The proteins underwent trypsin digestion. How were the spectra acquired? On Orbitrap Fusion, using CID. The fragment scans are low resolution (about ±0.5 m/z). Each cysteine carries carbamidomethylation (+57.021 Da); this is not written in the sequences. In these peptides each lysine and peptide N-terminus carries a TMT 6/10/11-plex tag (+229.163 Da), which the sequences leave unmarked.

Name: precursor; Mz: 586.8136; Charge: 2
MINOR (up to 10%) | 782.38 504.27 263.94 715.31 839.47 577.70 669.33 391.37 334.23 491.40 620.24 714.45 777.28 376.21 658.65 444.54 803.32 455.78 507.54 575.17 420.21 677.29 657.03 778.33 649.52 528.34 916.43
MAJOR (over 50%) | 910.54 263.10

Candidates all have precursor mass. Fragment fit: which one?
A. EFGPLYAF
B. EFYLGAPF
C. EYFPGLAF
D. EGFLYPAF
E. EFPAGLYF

Pick B, EFYLGAPF. Ion matches (b and y): 0 for A, 8 for B, 2 for C, 2 for D and 0 for E.

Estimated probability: 98%
Peak annotations:
263.10  y2
334.23  y3
391.37  y4
504.27  y5
577.70  parent-H2O++
669.33  b3
782.38  b4
839.47  b5
910.54  b6